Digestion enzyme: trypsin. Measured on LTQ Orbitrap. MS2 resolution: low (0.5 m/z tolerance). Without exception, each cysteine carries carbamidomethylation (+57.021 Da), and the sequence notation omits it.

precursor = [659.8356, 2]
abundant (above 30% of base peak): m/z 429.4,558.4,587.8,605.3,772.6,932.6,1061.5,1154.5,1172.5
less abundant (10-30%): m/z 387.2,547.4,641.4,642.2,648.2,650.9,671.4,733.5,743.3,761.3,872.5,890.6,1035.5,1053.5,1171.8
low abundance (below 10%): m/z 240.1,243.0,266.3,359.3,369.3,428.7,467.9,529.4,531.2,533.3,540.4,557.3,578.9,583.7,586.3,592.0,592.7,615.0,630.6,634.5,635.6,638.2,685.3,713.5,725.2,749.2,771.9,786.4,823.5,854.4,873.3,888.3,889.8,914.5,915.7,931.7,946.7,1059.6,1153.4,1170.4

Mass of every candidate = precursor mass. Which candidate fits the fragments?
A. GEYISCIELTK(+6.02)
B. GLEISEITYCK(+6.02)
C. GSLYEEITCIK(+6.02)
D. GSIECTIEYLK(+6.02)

D (GSIECTIEYLK(+6.02)). b and y ions matched: 2 for A, 0 for B, 5 for C and 15 for D.

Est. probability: 99%
Labelled peaks:
* 240.1 = b3-H2O
* 266.3 = y2
* 359.3 = a4
* 369.3 = b4-H2O
* 387.2 = b4
* 429.4 = y3
* 529.4 = b5-H2O
* 531.2 = y8 2+
* 540.4 = y4-H2O
* 547.4 = b5
* 558.4 = y4
* 587.8 = y9 2+
* 648.2 = b6
* 650.9 = parent-H2O 2+
* 671.4 = y5
* 761.3 = b7
* 772.6 = y6
* 872.5 = b8-H2O
* 890.6 = b8
* 914.5 = y7-H2O
* 932.6 = y7
* 1035.5 = b9-H2O
* 1053.5 = b9
* 1061.5 = y8